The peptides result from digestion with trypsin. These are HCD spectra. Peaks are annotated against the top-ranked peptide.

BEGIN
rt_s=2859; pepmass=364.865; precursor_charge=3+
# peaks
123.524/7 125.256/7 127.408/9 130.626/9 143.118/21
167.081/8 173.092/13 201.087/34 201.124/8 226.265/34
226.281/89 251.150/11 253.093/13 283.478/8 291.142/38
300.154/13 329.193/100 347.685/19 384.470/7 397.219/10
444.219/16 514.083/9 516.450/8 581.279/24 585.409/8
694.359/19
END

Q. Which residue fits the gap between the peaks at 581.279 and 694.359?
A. The residue matching the gap of 113.080 is leucine or isoleucine (L/I), residue mass 113.084.

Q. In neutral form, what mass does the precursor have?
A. Result 1091.573 Da; calc: (m/z − 1.00728) × 3.

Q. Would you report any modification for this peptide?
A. Nope.

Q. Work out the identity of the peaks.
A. 329.19 is y3; 291.14 is y5(2+); 201.09 is internal AE; 581.28 is y5; 143.12 is a2; 347.69 is y6(2+); 694.36 is y6; 444.22 is y4; 300.15 is b3; 253.09 is internal HD; 173.09 is internal AE-28; 251.15 is internal IH; 397.22 is y7(2+)

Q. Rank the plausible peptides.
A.
1) VAEVIHDPGR (0.99)

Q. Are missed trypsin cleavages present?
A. Missed sites: 0.

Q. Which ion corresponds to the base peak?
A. m/z 329.193 represents y3, namely the last 3 residues (PGR), charge 1+.